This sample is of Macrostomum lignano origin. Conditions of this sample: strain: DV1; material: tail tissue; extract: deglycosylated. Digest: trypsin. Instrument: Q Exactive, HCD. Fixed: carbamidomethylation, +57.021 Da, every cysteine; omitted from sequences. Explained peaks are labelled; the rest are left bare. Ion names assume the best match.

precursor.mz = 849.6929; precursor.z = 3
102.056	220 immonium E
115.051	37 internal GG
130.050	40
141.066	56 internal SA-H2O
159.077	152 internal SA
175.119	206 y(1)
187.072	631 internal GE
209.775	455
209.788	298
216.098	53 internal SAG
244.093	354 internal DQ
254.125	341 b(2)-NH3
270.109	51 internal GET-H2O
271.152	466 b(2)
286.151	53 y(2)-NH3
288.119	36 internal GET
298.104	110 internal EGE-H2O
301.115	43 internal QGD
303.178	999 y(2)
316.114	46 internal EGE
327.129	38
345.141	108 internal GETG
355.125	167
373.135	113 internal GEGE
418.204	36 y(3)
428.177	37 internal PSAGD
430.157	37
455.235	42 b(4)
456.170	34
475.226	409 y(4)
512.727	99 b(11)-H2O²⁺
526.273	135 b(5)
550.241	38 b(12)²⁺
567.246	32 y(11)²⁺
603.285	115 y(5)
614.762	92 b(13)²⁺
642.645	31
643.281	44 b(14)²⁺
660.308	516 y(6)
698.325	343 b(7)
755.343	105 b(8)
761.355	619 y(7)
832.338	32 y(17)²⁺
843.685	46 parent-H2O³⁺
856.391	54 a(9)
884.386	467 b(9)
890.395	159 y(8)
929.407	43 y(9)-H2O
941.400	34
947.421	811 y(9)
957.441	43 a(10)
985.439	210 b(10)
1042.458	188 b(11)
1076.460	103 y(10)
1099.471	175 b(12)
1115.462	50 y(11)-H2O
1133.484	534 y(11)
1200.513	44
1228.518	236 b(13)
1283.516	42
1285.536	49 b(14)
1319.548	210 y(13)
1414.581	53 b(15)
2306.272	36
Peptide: NRPSAGDGETGGEGEGEGETGQGDQR [firm, 99%]
PTMs: none | Formula: C96H151N35O47 | Calculated mass: 2546.0502 Da | Cleavages seen: 22 of 25 | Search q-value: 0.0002 | Precursor neutral mass: 2546.057 Da | Order not fixed by the main ion series: N1-R2, P3-S4, G6-D7